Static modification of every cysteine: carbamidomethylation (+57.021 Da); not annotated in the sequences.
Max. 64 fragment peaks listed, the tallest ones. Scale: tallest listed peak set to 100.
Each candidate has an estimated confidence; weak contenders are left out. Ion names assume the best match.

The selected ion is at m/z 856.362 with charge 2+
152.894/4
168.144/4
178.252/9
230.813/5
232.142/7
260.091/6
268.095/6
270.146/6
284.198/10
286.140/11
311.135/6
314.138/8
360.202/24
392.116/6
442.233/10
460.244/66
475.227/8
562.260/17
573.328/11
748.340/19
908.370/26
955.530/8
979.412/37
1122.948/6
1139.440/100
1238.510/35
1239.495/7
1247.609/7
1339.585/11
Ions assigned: 232.142 = y2+ +GR, 360.202 = y3+ +Q, 475.227 = y4+ +D, 562.260 = y5+ +S, 748.340 = y6+ +W, 908.370 = y7+ +C, 979.412 = y8+ +A, 1139.440 = y9+ +C, 1238.510 = y10+ +V, 286.140 = b3+ +LGD, 260.091 = int(GDS)
Top hit: LGDSTVCACWSDQGR 99%
Mods: only the fixed ones; Formula: C68H106N22O26S2; Organism: Caenorhabditis elegans

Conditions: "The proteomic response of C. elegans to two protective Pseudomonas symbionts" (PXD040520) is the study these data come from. Derived from Caenorhabditis elegans. Recorded for this sample: material: whole body; genotype: wild type; treatment: Pseudomonas lurida MYb11; time: 12 h post L4 (young adult); medium: peptone-free medium plates. Digestion of the proteins employed trypsin. The measurements used Orbitrap Fusion Lumos as the mass spectrometer and HCD for fragmentation.